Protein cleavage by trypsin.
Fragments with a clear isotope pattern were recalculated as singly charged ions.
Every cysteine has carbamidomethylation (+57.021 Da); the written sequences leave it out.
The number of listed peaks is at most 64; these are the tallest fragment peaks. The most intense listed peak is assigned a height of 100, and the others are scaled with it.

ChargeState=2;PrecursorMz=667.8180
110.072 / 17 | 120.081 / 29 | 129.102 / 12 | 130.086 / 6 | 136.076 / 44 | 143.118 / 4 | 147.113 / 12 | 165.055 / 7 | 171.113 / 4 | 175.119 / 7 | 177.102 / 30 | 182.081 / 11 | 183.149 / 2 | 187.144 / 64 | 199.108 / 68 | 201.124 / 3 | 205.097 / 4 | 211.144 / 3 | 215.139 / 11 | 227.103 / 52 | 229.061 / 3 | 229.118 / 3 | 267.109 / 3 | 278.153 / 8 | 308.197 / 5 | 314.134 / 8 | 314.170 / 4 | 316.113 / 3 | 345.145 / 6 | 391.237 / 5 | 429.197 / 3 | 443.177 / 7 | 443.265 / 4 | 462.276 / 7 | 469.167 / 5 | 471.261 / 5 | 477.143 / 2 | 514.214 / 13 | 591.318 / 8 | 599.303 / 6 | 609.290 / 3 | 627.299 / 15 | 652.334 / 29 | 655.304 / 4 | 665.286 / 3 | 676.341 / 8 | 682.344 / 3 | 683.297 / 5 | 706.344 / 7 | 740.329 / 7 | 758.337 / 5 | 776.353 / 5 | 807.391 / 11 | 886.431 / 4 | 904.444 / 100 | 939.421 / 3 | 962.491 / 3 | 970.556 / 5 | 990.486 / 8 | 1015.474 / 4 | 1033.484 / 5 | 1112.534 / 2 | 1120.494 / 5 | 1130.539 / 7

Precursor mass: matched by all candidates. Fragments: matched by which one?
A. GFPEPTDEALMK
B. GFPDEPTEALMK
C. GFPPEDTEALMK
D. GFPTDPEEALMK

GFPEPTDEALMK (A).

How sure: high, 99%
Marked peaks: {"120.081": "immonium F", "129.102": "y1-H2O", "130.086": "y1-NH3", "147.113": "y1", "177.102": "a2", "205.097": "b2", "278.153": "y2", "314.134": "int. PTD", "314.170": "int. EAL", "316.113": "int. DEA", "391.237": "y3", "429.197": "int. DEAL", "443.177": "int. EPTD", "462.276": "y4", "514.214": "int. PTDEA", "591.318": "y5", "627.299": "int. PTDEAL", "706.344": "y6", "807.391": "y7", "886.431": "y8-H2O", "904.444": "y8", "1015.474": "y9-H2O", "1033.484": "y9", "1112.534": "y10-H2O", "1130.539": "y10"}